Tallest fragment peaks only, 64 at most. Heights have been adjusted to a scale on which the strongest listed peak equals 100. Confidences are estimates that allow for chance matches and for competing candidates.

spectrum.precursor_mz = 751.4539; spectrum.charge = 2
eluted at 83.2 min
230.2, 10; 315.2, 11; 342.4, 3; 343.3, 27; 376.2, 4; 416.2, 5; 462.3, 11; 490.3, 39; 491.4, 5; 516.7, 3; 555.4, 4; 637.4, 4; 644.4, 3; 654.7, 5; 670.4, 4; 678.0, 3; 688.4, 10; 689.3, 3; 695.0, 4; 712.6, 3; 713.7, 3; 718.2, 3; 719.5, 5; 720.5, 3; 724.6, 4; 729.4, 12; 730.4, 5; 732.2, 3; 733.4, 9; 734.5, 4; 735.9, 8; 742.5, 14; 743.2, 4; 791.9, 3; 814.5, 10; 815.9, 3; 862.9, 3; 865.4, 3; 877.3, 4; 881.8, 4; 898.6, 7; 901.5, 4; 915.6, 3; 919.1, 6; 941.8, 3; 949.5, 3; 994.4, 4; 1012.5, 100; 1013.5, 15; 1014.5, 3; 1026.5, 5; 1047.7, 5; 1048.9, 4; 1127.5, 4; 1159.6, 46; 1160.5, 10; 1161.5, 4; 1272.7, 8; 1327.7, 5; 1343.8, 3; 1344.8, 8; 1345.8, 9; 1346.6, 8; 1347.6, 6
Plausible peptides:
* (tmt)-LFPTPLQTLSR: near certain
Modified residues: a TMT 6/10/11-plex tag on the N-terminus | Chemical formula: C67[13C]4H117N16[15N]O18 | Theoretical neutral mass: 1500.8867 Da | Error: +4.4 ppm | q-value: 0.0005 | Source protein: Adenylate cyclase type 5 (Adcy5, P84309) | Residues: 816-826 | Organism: Mus musculus | Neutral mass: 1500.893 Da | Order not shown by the fragments: P5-L6, L9-S10
Fragment annotation: y(7)+ 814.5 | y(8)+ 915.6 | y(9)+ 1012.5 | y(10)+ 1159.6 | b(1)+ 343.3 | b(2)+ 490.3 | b(4)+ 688.4 | b(6)+ 898.6 | b(7)+ 1026.5 | b(8)+ 1127.5 | b(10)+ 1327.7 | b(4)-H2O+ 670.4 | a(1)+ 315.2 | a(2)+ 462.3 | prec-H2O++ 742.5 | b(2)+ 13C 491.4 | b(4)+ 13C 689.3 | y(9)+ 13C 1013.5 | y(10)+ 13C 1160.5

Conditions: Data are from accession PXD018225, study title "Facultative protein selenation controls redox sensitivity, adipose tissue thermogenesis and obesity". Sample organism: Mus musculus. The sample was digested using trypsin. MS instrument: LTQ Orbitrap Velos | fragmentation: CID. MS2 resolution: low (0.5 m/z tolerance).